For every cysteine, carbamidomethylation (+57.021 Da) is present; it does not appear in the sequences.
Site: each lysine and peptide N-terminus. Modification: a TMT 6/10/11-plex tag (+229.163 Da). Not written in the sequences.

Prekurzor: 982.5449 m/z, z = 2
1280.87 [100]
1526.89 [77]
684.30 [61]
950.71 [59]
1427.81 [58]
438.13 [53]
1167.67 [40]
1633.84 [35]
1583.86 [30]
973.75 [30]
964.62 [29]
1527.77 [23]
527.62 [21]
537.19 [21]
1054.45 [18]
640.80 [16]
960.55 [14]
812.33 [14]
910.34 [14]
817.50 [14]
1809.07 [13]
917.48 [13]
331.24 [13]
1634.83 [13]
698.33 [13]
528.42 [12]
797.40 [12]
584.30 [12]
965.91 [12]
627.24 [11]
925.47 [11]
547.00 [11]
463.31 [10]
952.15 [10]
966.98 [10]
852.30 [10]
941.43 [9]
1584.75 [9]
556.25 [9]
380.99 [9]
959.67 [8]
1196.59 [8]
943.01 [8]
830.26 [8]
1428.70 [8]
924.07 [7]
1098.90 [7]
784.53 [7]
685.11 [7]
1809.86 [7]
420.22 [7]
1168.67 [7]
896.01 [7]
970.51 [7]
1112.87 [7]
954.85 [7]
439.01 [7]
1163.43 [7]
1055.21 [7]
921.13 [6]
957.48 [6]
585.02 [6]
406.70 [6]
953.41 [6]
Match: TPGAAANLELIFVGPQH - 0.99
Bonds covered: 13 of 16; Protein's organism: Homo sapiens; Neutral mass: 1963.075 Da; Specificity: one end was not made by the enzyme
What each peak is: 380.99 y3; 438.13 y4; 537.19 y5; 684.30 y6; 797.40 y7; 910.34 y8; 1633.84 y16; 817.50 y16++; 331.24 b1; 556.25 b4; 627.24 b5; 698.33 b6; 812.33 b7; 925.47 b8; 1054.45 b9; 1167.67 b10; 1280.87 b11; 1427.81 b12; 1526.89 b13; 1583.86 b14; 1809.07 b16; 420.22 y4-H2O; 784.53 a7; 973.75 precursor-H2O++; 439.01 y4 iso1; 685.11 y6 iso1; 1168.67 b10 iso1; 1428.70 b12 iso1; 1527.77 b13 iso1; 1584.75 b14 iso1; 1634.83 y16 iso1

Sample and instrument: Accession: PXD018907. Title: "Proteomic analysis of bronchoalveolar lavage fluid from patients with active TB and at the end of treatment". The sample is from Homo sapiens. Exploratory study of the host proteome in bronchoalveolar lavage fluid supernatant from tuberculosis patients, comparing active pretreatment TB cases with clinically cured patients at the end of standard 6-month therapy (one of whom later relapsed). All ten patient samples were multiplexed in a single TMT 10-plex set and fractionated into 10 fractions before LC-MS. Sample details: material: bronchoalveolar lavage fluid supernatant; mixed groups: active TB pretreatment and end of treatment in one TMT set; extract: albumin and IgG depleted, C18 StageTip fractionated peptides; fraction: fraction 6. The digestion used trypsin. For these measurements the instrument was Orbitrap Fusion Lumos and fragmentation was done by CID. Fragment tolerance: 0.5 m/z.